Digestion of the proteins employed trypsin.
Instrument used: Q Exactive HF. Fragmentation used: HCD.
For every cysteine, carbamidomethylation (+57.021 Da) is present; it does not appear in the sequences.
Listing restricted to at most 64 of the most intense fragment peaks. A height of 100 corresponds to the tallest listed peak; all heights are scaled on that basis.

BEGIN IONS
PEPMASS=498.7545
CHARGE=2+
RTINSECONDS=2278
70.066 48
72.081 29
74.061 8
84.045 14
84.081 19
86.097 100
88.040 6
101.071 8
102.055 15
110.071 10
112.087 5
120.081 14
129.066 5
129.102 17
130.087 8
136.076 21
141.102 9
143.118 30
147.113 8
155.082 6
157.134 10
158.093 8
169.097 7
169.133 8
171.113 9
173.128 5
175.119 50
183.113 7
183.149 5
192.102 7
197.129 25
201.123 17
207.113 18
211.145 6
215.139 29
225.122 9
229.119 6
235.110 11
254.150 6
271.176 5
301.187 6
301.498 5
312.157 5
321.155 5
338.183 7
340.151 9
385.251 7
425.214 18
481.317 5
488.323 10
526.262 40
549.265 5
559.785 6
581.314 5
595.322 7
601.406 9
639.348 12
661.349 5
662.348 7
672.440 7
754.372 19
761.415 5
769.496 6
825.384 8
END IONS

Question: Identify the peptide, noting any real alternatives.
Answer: ELDLTSYR, 0.99

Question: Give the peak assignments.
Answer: 74.061 imm. T | 84.045 imm. E-H2O | 86.097 imm. L/I | 88.040 imm. D | 102.055 a1 | 112.087 imm. R-NH3 | 136.076 imm. Y | 158.093 y1-NH3 | 175.119 y1 | 201.123 internal-LD-CO | 215.139 a2 | 225.122 b2-H2O | 229.119 internal-LD | 321.155 y2-NH3 | 338.183 y2 | 340.151 b3-H2O | 425.214 y3 | 526.262 y4 | 639.348 y5 | 754.372 y6

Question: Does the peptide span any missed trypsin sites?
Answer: There are none.

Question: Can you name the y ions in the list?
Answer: y1, y2, y3, y4, y5 and y6.

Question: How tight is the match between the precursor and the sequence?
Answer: Theoretical m/z = 498.7535, thus error = +2.1 ppm.

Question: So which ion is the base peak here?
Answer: m/z 86.097 is labelled imm. L/I, which refers to the immonium ion of leucine or isoleucine.